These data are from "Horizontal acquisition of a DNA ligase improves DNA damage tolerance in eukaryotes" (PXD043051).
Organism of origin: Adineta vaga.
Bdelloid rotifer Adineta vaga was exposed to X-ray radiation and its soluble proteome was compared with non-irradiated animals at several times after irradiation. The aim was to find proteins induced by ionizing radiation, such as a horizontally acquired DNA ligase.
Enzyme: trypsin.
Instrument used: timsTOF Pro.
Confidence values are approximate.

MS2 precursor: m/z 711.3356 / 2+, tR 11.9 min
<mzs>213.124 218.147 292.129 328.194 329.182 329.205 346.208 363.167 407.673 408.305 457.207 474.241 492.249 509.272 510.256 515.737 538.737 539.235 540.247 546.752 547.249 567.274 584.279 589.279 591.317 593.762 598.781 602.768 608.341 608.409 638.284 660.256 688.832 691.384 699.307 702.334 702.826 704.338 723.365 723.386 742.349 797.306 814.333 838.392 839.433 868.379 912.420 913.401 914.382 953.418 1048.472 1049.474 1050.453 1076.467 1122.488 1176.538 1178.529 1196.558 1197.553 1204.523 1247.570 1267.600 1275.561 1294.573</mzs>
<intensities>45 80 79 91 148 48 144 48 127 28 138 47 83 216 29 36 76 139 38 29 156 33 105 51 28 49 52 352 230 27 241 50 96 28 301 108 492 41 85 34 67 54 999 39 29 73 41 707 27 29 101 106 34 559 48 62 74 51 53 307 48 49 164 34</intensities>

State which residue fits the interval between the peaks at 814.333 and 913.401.
The distance between the peaks is 99.068, which fits the residue mass of valine (V), 99.068.

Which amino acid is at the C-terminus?
Residue: lysine (K).

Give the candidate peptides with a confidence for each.
1. [+57.0215]-PASRDDDVYQAK	strong, 90%

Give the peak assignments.
218.147 is y2; 346.208 is y3; 509.272 is y4; 608.341 is y5; 723.365 is y6; 838.392 is y7; 953.418 is y8; 1196.558 is y10; 598.781 is y10^2+; 1267.600 is y11; 584.279 is b5; 699.307 is b6; 814.333 is b7; 407.673 is b7^2+; 913.401 is b8; 457.207 is b8^2+; 1076.467 is b9; 538.737 is b9^2+; 1204.523 is b10; 602.768 is b10^2+; 1275.561 is b11; 638.284 is b11^2+; 329.182 is y3-NH3; 492.249 is y4-NH3; 591.317 is y5-NH3; 546.752 is y9-NH3^2+; 797.306 is b7-NH3; 593.762 is b10-H2O^2+; 1048.472 is a9; 1247.570 is a11; 702.334 is prec-H2O^2+; 702.826 is prec-NH3^2+; 292.129 is internal YQ; 363.167 is internal YQA; 1049.474 is a9 iso1; 1197.553 is y10 iso1

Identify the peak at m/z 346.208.
m/z 346.208 represents y3, namely the last 3 residues (QAK), charge 1+.